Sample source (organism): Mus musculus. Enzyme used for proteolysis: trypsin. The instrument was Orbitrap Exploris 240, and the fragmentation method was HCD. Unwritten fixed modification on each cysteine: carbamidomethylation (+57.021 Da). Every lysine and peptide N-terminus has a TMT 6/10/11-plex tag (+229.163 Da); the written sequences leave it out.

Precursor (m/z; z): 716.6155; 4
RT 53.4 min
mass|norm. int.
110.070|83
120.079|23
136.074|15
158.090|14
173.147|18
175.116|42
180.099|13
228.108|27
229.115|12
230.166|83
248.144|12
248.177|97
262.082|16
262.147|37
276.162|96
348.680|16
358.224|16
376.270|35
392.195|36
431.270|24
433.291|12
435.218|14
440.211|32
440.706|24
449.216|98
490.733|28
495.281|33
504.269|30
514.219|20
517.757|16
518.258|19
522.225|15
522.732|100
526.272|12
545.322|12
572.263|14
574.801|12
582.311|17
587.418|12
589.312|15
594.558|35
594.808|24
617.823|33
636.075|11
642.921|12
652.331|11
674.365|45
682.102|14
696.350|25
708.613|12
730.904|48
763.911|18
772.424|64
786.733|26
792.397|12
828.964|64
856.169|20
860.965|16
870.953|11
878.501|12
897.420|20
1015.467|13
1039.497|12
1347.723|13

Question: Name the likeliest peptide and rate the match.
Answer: QHSNSNM[+15.9949]VIM[+15.9949]LIGNKSDLESR (near certain)

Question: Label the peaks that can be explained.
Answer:
175.116 → y1+
262.147 → y2+
504.269 → y4+
589.312 → y8++
617.823 → y9++
1347.723 → y10+
674.365 → y10++
730.904 → y11++
860.965 → y13++
358.224 → b1+
495.281 → b2+
248.144 → b2++
582.311 → b3+
696.350 → b4+
348.680 → b4++
392.195 → b5++
897.420 → b6+
449.216 → b6++
522.732 → b7++
572.263 → b8++
158.090 → y1-NH3+
828.964 → y13-CH4SO++
440.211 → b6-H2O++
440.706 → b6-NH3++
514.219 → b7-NH3++
229.115 → DL internal
262.082 → NM[+15.9949] internal
110.070 → immonium H
230.166 → cleaved tag

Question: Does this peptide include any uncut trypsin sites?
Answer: 1 (after K15).